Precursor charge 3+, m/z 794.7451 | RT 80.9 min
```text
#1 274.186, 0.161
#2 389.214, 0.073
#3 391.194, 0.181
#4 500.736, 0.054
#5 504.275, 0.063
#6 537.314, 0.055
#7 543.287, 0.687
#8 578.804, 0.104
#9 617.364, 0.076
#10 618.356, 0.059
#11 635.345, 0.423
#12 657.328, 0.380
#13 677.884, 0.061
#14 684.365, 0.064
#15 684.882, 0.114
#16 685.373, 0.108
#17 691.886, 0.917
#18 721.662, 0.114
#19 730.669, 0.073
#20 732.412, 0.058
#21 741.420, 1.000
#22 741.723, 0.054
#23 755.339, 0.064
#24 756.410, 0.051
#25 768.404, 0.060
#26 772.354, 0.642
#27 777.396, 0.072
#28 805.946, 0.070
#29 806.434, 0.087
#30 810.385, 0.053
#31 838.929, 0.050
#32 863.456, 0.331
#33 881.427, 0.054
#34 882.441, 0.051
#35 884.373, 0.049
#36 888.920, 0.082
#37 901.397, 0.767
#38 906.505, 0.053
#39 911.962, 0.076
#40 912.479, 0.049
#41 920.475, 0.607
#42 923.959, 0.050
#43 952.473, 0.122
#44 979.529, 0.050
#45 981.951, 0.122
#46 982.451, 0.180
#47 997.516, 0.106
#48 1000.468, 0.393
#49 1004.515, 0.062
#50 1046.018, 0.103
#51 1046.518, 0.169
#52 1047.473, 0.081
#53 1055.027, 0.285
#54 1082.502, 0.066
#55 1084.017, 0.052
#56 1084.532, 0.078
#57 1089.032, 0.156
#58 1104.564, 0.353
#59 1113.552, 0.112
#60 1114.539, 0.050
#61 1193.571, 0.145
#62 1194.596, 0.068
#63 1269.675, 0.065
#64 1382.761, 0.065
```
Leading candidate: IEEVGRPVEFLLVEDNPGDVR
Probability: 99%
Modified residues: none
Elemental formula: C105H168N28O35
Calculated monoisotopic mass: 2381.2227 Da
Mass error: -3.9 ppm
Bonds covered: 11 of 20
Precursor neutral mass: 2381.213 Da
Stretches of unproven order: I1-R6, P7-F10, P17-G18
Ion assignments:
| m/z | ion |
|---|---|
| 274.186 | y2 |
| 389.214 | y3 |
| 500.736 | y9^2+ |
| 543.287 | y5 |
| 578.804 | b10^2+ |
| 635.345 | b11^2+ |
| 657.328 | y6 |
| 684.365 | b6 |
| 691.886 | b12^2+ |
| 732.412 | b13-H2O^2+ |
| 741.420 | b13^2+ |
| 755.339 | y7-NH3 |
| 772.354 | y7 |
| 805.946 | b14^2+ |
| 863.456 | b15^2+ |
| 884.373 | y8-NH3 |
| 901.397 | y8 |
| 911.962 | b16-NH3^2+ |
| 920.475 | b16^2+ |
| 982.451 | y9-H2O |
| 997.516 | b18^2+ |
| 1000.468 | y9 |
| 1046.018 | b19-H2O^2+ |
| 1046.518 | b19-NH3^2+ |
| 1055.027 | b19^2+ |
| 1104.564 | b20^2+ |
| 1113.552 | y10 |
| 1269.675 | b11 |
| 1382.761 | b12 |

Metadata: For digestion, trypsin was used. Mass spectrometer LTQ Orbitrap Velos, fragmentation CID.